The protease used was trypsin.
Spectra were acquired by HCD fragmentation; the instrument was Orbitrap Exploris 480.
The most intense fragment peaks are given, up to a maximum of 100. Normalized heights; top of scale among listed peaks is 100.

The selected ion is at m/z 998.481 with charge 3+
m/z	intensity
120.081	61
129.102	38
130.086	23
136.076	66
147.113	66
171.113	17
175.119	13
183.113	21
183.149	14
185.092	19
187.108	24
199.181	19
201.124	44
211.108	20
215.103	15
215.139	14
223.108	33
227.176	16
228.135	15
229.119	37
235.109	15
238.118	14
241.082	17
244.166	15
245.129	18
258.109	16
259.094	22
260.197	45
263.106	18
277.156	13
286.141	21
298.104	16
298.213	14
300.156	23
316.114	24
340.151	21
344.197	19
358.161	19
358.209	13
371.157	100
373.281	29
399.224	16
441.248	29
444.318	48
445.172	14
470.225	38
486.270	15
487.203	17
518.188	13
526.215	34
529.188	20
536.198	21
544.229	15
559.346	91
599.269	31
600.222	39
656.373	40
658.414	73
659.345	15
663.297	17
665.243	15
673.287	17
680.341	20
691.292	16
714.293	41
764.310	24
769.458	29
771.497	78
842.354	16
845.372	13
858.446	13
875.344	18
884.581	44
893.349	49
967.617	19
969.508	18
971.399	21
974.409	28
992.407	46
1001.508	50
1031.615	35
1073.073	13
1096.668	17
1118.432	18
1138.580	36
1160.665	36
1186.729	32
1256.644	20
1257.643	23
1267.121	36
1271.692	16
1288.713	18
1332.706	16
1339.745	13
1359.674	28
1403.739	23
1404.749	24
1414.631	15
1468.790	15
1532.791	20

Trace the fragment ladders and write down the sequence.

Taking the precursor at m/z 998.481 with its charge of 3+, we get a neutral mass of 2992.421 Da.

y ions in order from the C-terminus, measured from water plus a proton (19.018):
y1 147.113: +128.095 = K
y2 260.197: +113.084 = L/I
y3 373.281: +113.084 = L/I
y4 444.318: +71.037 = A
y5 559.346: +115.028 = D
y6 658.414: +99.068 = V
y7 771.497: +113.083 = L/I
y8 884.581: +113.084 = L/I
y9 1031.615: +147.034 = M(+15.99)
y10 1160.665: +129.050 = E
y11 1288.713: +128.048 = Q
y12 1403.739: +115.026 = D
y13 1532.791: +129.052 = E
From the final y ion to the whole peptide (MH+): 1460.64 = a gap that this step does not resolve

We read the b series from the N-terminus, starting from a proton (1.007):
b2 229.119: +228.112 = a gap, perhaps D + L/I, or E + V, or M + P
b3 358.161: +129.042 = E
b4 487.203: +129.042 = E
b5 544.229: +57.026 = G
b6 691.292: +147.063 = F
b8 893.349: +202.057 = a gap, perhaps D + S

The complement of y 1532.791 lies 568.30 from b 893.349: a gap that this step does not resolve

So far the sequence reads (228.112 Da)EEGF(202.057 Da)(568.30 Da)EDQEM[Oxidation]LLVDALLK, with masses in place of the unread parts. Leu and Ile weigh the same, so both are written L.

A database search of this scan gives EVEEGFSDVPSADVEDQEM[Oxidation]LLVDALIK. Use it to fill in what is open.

EV weighs 228.111, for the gap of 228.112.
SD weighs 202.059, for the gap of 202.057.
VPSADV weighs 568.286, for the gap of 568.30.
Total: 2992.411 Da calculated, 2992.421 Da from the precursor.

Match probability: 0.99
Fragment matches: 120.081 -> imm. F, 129.102 -> y1-H2O, 130.086 -> y1-NH3, 147.113 -> y1, 185.092 -> PS internal, 187.108 -> DV-CO internal, 199.181 -> LL-CO internal, 201.124 -> a2, 211.108 -> b2-H2O, 215.103 -> DV internal, 227.176 -> LL internal, 229.119 -> b2, 235.109 -> FS internal, 241.082 -> EE-H2O internal, 258.109 -> QE internal, 259.094 -> EE internal, 260.197 -> y2, 286.141 -> ADV internal, 298.104 -> EEG-H2O internal, 298.213 -> ALI internal, 300.156 -> DAL internal, 316.114 -> EEG internal, 340.151 -> b3-H2O, 358.161 -> b3, 371.157 -> PSAD internal, 373.281 -> y3, 399.224 -> LVDA internal, 444.318 -> y4, 470.225 -> PSADV internal, 487.203 -> b4, 526.215 -> b5-H2O, 544.229 -> b5, 559.346 -> y5, 599.269 -> PSADVE internal, 658.414 -> y6, 663.297 -> a6, 673.287 -> b6-H2O, 691.292 -> b6, 771.497 -> y7, 875.344 -> b8-H2O, 884.581 -> y8, 893.349 -> b8, 967.617 -> y9-CH4SO, 969.508 -> y18-CH4SO++, 974.409 -> b9-H2O, 1001.508 -> y18++, 1031.615 -> y9, 1096.668 -> y10-CH4SO, 1160.665 -> y10, 1271.692 -> y11-NH3, 1288.713 -> y11, 1339.745 -> y12-CH4SO, 1403.739 -> y12, 1404.749 -> y12 isotope, 1468.790 -> y13-CH4SO, 1532.791 -> y13